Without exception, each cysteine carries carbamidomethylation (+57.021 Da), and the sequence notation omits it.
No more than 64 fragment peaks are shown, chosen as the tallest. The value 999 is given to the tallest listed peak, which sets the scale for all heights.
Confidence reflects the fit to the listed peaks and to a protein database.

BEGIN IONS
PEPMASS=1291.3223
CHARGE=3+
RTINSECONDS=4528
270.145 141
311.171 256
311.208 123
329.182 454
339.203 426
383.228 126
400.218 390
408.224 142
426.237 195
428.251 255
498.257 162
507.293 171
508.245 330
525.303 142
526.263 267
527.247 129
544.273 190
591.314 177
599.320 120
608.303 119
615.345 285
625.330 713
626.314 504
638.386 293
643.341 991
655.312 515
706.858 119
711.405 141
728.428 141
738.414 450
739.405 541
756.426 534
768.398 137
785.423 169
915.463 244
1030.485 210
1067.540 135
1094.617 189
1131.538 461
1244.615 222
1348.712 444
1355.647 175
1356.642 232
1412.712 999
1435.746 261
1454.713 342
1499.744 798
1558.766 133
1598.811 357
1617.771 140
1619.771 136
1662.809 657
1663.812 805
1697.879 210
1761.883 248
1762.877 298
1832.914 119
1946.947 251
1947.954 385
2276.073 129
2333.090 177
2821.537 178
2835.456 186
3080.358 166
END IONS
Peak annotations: y(4) (508.245), y(5) +F (655.312), y(6) +I (768.398), y(7) +F (915.463), y(8) +D (1030.485), y(9) +T (1131.538), y(10) +I (1244.615), y(12) +PA (1412.712), y(12)^2 (706.858), y(13) +S (1499.744), y(14) +Y (1662.809), y(15) +V (1761.883), y(16) +A (1832.914), y(18) +GG (1946.947), y(29)^2 (1558.766), b(3) +NTL (329.182), b(4) +A (400.218), b(6) +SG (544.273), b(7) +V (643.341), b(8) +I (756.426), b(11) +PQI (1094.617), y(5)-CH4SO (591.314), y(9)-CH4SO (1067.540), y(12)-CH4SO (1348.712), y(13)-CH4SO (1435.746), y(14)-CH4SO (1598.811), y(15)-CH4SO (1697.879), b(3)-H2O (311.171), b(6)-H2O (526.263), b(6)-NH3 (527.247), b(7)-H2O (625.330), b(7)-NH3 (626.314), b(8)-H2O (738.414), b(8)-NH3 (739.405), a(7) (615.345), a(8) (728.428), internal IPQ (339.203), internal PAIT (383.228), internal PQIS (426.237), internal QISV (428.251), internal PAITD (498.257), internal PQISV (525.303), internal PQISVI (638.386), y(14) iso1 (1663.812), y(15) iso1 (1762.877), y(18) iso1 (1947.954)
Possible sequences:
#1 NTLASGVIPQISVIM[+15.9949]GPCAGGAVYSPAITDFIFM[+15.9949]VDK [99%]
Monoisotopic mass: 3870.9246 Da; Share of listed intensity explained: 84%; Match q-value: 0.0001; Neutral mass: 3870.945 Da; Residues the ladder does not order: N1-L3, S5-G6, P9-I11, S12-A19, P26-A27, M34-K37

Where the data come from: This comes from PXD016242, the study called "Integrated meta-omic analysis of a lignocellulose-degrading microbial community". Sample conditions: organism: SEM1b microbial consortium (Ruminiclostridium thermocellum, Coprothermobacter proteolyticus, Methanothermobacter thermautotrophicus and others); material: cells from culture; medium: spruce cellulose medium; time: 23 h. Proteolytic enzyme: trypsin. The measurements used Q Exactive as the mass spectrometer and HCD for fragmentation.